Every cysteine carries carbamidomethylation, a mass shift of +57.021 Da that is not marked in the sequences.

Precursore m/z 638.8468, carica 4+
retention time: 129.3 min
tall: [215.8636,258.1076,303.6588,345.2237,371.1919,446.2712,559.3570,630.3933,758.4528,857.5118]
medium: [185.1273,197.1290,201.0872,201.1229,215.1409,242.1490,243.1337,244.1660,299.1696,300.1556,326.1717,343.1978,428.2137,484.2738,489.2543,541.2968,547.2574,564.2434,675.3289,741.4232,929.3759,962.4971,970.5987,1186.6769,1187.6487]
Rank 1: AGEIIGIAGIDGNGQSELVQAITGLR (confidence 90%)
Modifications: none; Chemical formula: C109H186N32O38; Monoisotopic mass: 2551.3606 Da; Precursor error: -1.0 ppm; Share of listed intensity explained: 70%; Bond coverage: 12 of 25; From protein: ABC transporter ATP-binding protein (IGS65_002670, A0AAX1K4I4); Species: Streptococcus mutans; Residues whose order the peaks leave open: A1-E3, I7-Q15, S16-E17, G24-R26
Assigned peaks: 185.1273: internal IA; 242.1490: internal GIA; 243.1337: internal EI; 258.1076: b(3); 299.1696: internal VQA; 300.1556: internal GEI; 343.1978: a(4); 345.2237: y(3); 371.1919: b(4); 446.2712: y(4); 484.2738: b(5); 541.2968: b(6); 559.3570: y(5); 630.3933: y(6); 741.4232: y(7)-NH3; 758.4528: y(7); 857.5118: y(8); 970.5987: y(9); 1186.6769: y(11)

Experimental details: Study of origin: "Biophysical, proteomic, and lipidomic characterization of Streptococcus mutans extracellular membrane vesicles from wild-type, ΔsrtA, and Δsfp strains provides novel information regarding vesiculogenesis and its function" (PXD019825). Source species: Streptococcus mutans serotype C. Conditions of this sample: material: cytoplasmic membrane; medium: Terleckyj defined medium; genotype: wild type. The protease used was trypsin. The instrument was Q Exactive HF.